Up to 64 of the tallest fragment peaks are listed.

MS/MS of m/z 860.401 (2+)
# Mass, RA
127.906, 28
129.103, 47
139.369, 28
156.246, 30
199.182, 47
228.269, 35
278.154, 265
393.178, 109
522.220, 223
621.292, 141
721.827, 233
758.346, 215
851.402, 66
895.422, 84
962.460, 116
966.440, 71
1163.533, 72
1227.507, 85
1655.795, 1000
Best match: IIEHM(+15.99)NAHHVEDMK - confident
PTMs: oxidation on M5 | Molecular formula: C72H114N22O23S2 | Explained intensity: 59% | Cleavages seen: 8 of 13 | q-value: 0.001 | Source protein: Heme oxygenase HugZ (hugZ, O25087) | Species: Helicobacter pylori | Measured neutral mass: 1718.787 Da | Residues the ladder does not order: I1-H4, M5-N6, M13-K14
Peak identities:
278.15  y2
721.83  b12^2
522.22  y4
758.35  y6
621.29  y5
962.46  b8
393.18  y3
1227.51  y10
895.42  y7
966.44  y8
851.40  p-H2O^2
199.18  a2
129.10  y1-H2O

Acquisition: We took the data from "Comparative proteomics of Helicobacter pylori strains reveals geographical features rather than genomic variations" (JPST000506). Sample details: organism: Helicobacter pylori. Peptides were generated by digestion with trypsin.